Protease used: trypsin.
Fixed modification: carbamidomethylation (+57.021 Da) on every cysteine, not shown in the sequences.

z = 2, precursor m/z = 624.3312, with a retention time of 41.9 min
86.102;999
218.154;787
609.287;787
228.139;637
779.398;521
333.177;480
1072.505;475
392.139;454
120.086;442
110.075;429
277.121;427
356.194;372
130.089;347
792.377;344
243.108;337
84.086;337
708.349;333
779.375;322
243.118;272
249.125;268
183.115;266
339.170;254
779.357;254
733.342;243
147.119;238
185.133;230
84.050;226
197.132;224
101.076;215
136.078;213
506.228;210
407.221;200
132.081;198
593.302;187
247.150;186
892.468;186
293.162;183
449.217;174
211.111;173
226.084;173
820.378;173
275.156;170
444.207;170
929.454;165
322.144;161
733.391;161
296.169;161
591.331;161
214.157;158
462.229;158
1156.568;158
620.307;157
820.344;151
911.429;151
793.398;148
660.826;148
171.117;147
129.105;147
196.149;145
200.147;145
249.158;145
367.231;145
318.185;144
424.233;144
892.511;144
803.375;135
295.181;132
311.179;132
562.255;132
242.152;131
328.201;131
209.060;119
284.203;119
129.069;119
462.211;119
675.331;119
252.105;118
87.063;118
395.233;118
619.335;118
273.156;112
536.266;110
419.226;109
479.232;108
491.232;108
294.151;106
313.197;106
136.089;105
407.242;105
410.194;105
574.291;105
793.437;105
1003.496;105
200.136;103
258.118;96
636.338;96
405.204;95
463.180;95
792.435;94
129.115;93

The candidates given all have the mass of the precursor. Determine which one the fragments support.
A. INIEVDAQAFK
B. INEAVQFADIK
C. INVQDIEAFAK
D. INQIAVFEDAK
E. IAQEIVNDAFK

Answer D: INQIAVFEDAK. b and y ions matched to peaks: 1 for A, 1 for B, 3 for C, 9 for D and 2 for E.

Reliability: near certain
Ions assigned: y2 = 218.154 | y5 = 609.287 | b2 = 228.139 | y7 = 779.398 | y3 = 333.177 | internal FED = 392.139 | b3 = 356.194 | y1-NH3 = 130.089 | y6 = 708.349 | b3-NH3 = 339.170 | y8 = 892.468 | b2-NH3 = 211.111 | y4-H2O = 444.207 | y1-H2O = 129.105 | internal AVF = 318.185 | a3 = 328.201 | y4 = 462.211 | y9-NH3 = 1003.496 | a2 = 200.136 | internal FEDA = 463.180